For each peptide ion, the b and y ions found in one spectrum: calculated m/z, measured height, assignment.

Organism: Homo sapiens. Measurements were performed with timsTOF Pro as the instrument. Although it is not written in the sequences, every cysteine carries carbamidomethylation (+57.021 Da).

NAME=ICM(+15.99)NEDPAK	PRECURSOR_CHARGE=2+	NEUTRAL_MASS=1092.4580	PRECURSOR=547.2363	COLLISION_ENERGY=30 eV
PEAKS
315.203 <55> y3
673.315 <100> y6
820.351 <39> y7
947.360 <44> b8
980.381 <35> y8
END

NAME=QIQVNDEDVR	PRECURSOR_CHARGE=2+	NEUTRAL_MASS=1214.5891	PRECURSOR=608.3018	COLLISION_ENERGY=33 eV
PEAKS
274.187 <49> y2
370.208 <96> b3
389.214 <100> y3
518.257 <52> y4
583.320 <86> b5
633.284 <43> y5
747.327 <87> y6
846.395 <37> y7
974.454 <57> y8
END

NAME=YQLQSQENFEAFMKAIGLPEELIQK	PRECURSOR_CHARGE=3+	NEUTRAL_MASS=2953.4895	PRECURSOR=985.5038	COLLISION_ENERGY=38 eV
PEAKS
292.129 <100> b2
405.213 <53> b3
533.272 <76> b4
669.903 <67> y12^2
748.362 <51> b6
856.477 <45> y7
877.405 <38> b7
964.964 <76> b16^2
969.562 <39> y8
993.475 <64> b17^2
1026.583 <97> y9
1211.620 <73> y21^2
1275.649 <37> y22^2
1332.191 <98> y23^2
END

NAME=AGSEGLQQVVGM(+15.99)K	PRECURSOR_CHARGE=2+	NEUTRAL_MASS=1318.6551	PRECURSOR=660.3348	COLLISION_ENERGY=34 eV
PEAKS
351.170 <74> y3
549.307 <100> y5
677.365 <78> y6
805.424 <78> y7
975.529 <56> y9
1173.557 <55> b12
END

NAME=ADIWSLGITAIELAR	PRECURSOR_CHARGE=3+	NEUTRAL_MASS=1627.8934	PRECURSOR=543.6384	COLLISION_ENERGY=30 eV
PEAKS
300.155 <47> b3
359.240 <22> y3
486.235 <31> b4
488.283 <47> y4
573.267 <62> b5
601.367 <47> y5
672.404 <80> y6
743.372 <36> b7
773.452 <100> y7
943.557 <5> y9
957.504 <58> b9
1028.541 <29> b10
1143.673 <30> y11
END

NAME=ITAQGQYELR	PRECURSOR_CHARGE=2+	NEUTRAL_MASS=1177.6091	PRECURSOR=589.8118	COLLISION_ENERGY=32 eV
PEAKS
580.309 <100> y4
708.367 <48> y5
765.389 <49> y6
893.448 <46> y7
964.485 <56> y8
1065.532 <45> y9
END

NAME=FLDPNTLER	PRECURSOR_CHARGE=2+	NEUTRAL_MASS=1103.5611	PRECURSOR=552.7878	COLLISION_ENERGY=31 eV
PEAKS
304.162 <11> y2
376.187 <61> b3
417.246 <40> y3
518.293 <40> y4
632.336 <52> y5
729.389 <96> y6
801.414 <54> b7
844.416 <100> y7
957.500 <38> y8
END

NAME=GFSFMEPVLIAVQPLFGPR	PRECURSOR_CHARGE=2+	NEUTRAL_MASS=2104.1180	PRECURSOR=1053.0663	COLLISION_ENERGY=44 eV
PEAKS
686.398 <93> y6
699.281 <91> b6
814.457 <100> y7
913.525 <43> y8
984.562 <56> y9
1008.486 <98> b9
1097.647 <42> y10
1121.570 <50> b10
1210.731 <70> y11
1291.676 <58> b12
1406.852 <52> y13
1516.787 <31> b14
END

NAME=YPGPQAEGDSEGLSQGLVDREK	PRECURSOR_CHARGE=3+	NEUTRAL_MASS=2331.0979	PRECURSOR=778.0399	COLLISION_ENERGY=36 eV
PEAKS
261.123 <41> b2
516.278 <41> y9^2
547.283 <32> y4
572.820 <34> y10^2
601.330 <100> y11^2
614.293 <19> b6
646.352 <16> y5
709.368 <48> y13^2
743.336 <23> b7
759.436 <24> y6
795.392 <42> y15^2
800.357 <47> b8
816.457 <78> y7
859.913 <27> y16^2
895.432 <42> y17^2
915.384 <46> b9
944.516 <25> y8
1002.416 <28> b10
1007.987 <33> y19^2
1031.548 <27> y9
1036.498 <17> y20^2
1085.025 <23> y21^2
1131.459 <67> b11
1144.632 <31> y10
1188.480 <4> b12
1201.654 <21> y11
1301.564 <25> b13
1330.696 <38> y12
1589.777 <24> y15
END

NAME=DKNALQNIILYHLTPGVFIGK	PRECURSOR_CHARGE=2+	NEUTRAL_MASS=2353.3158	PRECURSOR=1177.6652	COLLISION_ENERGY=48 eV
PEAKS
464.287 <56> y4
542.293 <71> b5
670.352 <100> b6
717.429 <41> y7
784.395 <52> b7
818.477 <94> y8
897.479 <43> b8
931.561 <17> y9
1123.647 <47> b10
1423.769 <39> b12
1457.851 <23> y13
END